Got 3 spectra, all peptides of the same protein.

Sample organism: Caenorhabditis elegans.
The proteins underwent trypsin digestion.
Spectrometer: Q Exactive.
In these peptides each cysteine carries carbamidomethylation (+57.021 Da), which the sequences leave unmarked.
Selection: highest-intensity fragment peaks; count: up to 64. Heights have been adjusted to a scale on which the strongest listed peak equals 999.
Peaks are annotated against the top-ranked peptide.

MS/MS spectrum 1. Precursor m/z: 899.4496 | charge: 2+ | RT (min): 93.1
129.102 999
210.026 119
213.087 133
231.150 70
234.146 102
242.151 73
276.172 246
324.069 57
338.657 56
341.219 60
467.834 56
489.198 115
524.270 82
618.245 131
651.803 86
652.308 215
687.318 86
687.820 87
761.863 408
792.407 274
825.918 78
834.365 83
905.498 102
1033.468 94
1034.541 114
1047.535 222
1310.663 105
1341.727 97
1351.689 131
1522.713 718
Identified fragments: [(234.146, "y2 +SK"), (792.407, "y7"), (905.498, "y8 +I"), (1034.541, "y9 +E"), (1310.663, "y11 +FE"), (761.863, "y13++ +PD"), (825.918, "y14++ +K"), (276.172, "b2 +FK"), (129.102, "y1-H2O"), (213.087, "int PD"), (489.198, "int PDFE"), (618.245, "int PDFEE")]
Leading candidate: FKPDFEEITTENISK
Match confidence: almost certain

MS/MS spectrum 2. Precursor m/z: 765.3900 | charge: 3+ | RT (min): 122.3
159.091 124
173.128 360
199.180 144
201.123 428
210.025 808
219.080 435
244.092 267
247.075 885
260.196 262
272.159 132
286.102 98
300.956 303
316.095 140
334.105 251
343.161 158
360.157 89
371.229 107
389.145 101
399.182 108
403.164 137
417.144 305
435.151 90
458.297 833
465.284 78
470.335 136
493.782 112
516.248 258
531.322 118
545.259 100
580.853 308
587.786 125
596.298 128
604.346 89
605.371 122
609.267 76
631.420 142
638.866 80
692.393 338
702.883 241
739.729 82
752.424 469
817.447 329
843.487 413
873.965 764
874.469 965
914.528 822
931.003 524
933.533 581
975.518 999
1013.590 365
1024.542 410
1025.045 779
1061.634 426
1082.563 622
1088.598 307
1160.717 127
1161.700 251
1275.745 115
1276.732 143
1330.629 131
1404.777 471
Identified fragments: [(260.196, "y2 +IK"), (458.297, "y4 +PT"), (605.371, "y5 +F"), (692.393, "y6 +S"), (933.533, "y8 +IQ"), (1061.634, "y9 +K"), (531.322, "y9++"), (1160.717, "y10 +V"), (580.853, "y10++"), (1275.745, "y11 +D"), (1404.777, "y12 +E"), (702.883, "y12++"), (752.424, "y13++ +V"), (873.965, "y15++ +NE"), (1024.542, "y18++ +STL"), (247.075, "b2 +MD"), (334.105, "b3 +S"), (435.151, "b4 +T"), (316.095, "b3-H2O"), (417.144, "b4-H2O"), (219.080, "a2"), (244.092, "int NE"), (343.161, "int NEV"), (874.469, "y15++ isotope"), (1025.045, "y18++ isotope")]
Leading candidate: MDSTLNEVEDVKIQSFPTIK
Match confidence: almost certain

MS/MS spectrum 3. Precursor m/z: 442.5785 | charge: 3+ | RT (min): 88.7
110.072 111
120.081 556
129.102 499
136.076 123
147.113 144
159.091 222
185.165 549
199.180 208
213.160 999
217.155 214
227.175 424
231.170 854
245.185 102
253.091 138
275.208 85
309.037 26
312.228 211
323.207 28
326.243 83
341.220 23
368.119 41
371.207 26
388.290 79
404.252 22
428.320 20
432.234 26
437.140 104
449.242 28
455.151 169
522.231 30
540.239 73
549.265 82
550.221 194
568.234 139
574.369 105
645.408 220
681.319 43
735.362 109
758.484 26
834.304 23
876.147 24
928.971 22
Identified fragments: [(147.113, "y1 +K"), (275.208, "y2 +K"), (388.290, "y3 +L"), (574.369, "y4 +W"), (645.408, "y5 +A"), (323.207, "y5++"), (758.484, "y6 +I"), (253.091, "b2 +DH"), (368.119, "b3 +D"), (455.151, "b4 +S"), (568.234, "b5 +I"), (681.319, "b6 +I"), (129.102, "y1-H2O"), (437.140, "b4-H2O"), (550.221, "b5-H2O"), (540.239, "a5"), (371.207, "int IAW"), (110.072, "Imm-H"), (159.091, "Imm-W")]
Leading candidate: DHDSIIAWLKK
Match confidence: almost certain

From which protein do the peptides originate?
Protein disulfide-isomerase 2 (pdi-2, Q17770).

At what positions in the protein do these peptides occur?
DHDSIIAWLKK (117-127), FKPDFEEITTENISK (323-337), MDSTLNEVEDVKIQSFPTIK (421-440).

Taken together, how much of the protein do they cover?
Sequence coverage: 46/493 residues, 9%.